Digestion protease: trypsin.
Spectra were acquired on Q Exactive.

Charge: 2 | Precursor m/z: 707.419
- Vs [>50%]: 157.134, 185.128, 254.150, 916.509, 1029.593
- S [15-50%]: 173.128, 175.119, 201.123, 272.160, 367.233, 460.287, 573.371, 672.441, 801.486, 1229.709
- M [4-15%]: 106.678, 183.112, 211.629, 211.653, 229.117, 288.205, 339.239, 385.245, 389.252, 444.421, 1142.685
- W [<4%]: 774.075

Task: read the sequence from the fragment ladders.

The neutral mass of the precursor (m/z 707.419, 2+) is 1412.823 Da.

Take water plus a proton (19.018) as the start and read the y series from the C-terminus:
y1 175.119: +156.101 = R
y2 288.205: +113.086 = L/I
y3 389.252: +101.047 = T
y4 460.287: +71.035 = A
y5 573.371: +113.084 = L/I
y6 672.441: +99.070 = V
y7 801.486: +129.045 = E
y8 916.509: +115.023 = D
y9 1029.593: +113.084 = L/I
y10 1142.685: +113.092 = L/I
y11 1229.709: +87.024 = S
From the final y ion to the full peptide (MH+): 184.12 = a gap that fits A + L/I (order open)

From the N-terminus, the b series, with one proton (1.007) as its origin:
b2 185.128: +184.121 = a gap that fits A + L/I (order open)
b3 272.160: +87.032 = S
b4 385.245: +113.085 = L/I

Putting the steps together: [184.121 Da]SLLDEVLATLR. This is not a full sequence. L = Leu or Ile.

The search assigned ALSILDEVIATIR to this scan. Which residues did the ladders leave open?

The gap of 184.121 is AL, calculated 184.121.
The whole peptide comes to 1412.824 Da, against 1412.823 measured.

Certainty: secure, 99%
Interpreted peaks:
175.12 y1 +R
288.21 y2 +I
389.25 y3 +T
460.29 y4 +A
573.37 y5 +I
672.44 y6 +V
801.49 y7 +E
916.51 y8 +D
1029.59 y9 +L
1142.69 y10 +I
1229.71 y11 +S
185.13 b2 +AL
272.16 b3 +S
385.25 b4 +I
254.15 b3-H2O
367.23 b4-H2O
157.13 a2
173.13 int LS-CO
183.11 int LS-H2O
201.12 int LS
229.12 int LD